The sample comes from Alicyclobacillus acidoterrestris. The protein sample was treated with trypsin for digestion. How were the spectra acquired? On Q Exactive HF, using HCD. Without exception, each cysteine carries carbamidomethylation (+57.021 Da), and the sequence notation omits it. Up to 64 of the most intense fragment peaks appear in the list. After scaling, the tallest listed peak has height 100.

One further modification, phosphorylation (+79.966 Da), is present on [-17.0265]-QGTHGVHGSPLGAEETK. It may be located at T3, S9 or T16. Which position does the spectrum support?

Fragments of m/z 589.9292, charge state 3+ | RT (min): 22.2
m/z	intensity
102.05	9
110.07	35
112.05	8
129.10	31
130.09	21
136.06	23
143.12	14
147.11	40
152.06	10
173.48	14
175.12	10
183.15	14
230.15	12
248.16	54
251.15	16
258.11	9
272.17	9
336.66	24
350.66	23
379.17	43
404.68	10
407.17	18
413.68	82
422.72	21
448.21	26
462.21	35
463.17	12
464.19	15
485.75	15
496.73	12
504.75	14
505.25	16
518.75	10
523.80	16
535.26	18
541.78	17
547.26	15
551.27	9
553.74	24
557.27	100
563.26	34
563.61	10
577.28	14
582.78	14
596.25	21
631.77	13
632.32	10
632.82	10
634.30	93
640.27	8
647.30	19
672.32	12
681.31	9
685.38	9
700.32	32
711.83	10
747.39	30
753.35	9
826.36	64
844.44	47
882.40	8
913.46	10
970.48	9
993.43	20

The modification must be on S9, not on T3, to fit b(8)^2 at 379.17, b(6) at 563.26 and b(7) at 700.32. Ion evidence (y(2) at 248.16, y(6) at 634.30 and y(8) at 844.44) fits S9, not T16. [-17.0265]-QGTHGVHGS[+79.9663]PLGAEETK, with S9 as the site.

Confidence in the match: very high
Fragment annotation:
E immonium 102.05
H immonium 110.07
y(1)-H2O 129.10
y(1)-NH3 130.09
y(1) 147.11
y(2)-H2O 230.15
y(2) 248.16
internal-GAE 258.11
b(7)^2 350.66
b(8)^2 379.17
b(4) 407.17
b(9)-H3PO4^2 413.68
y(8)^2 422.72
b(10)-H3PO4^2 462.21
b(5) 464.19
y(10)-H3PO4^2 485.75
b(11)-H3PO4^2 518.75
a(6) 535.26
b(12)-H3PO4^2 547.26
precursor-H3PO4^3 557.27
b(6) 563.26
y(5) 577.28
b(13)-H3PO4^2 582.78
b(12)^2 596.25
b(13)^2 631.77
y(13)-H3PO4^2 632.32
y(13)-H3PO4^2 isotope 632.82
y(6) 634.30
b(14)-H3PO4^2 647.30
a(7) 672.32
y(13)^2 681.31
b(7) 700.32
b(15)-H3PO4^2 711.83
y(7) 747.39
b(9)-H3PO4 826.36
y(8) 844.44
y(9)-H3PO4 913.46
y(10)-H3PO4 970.48
y(9)-H2O 993.43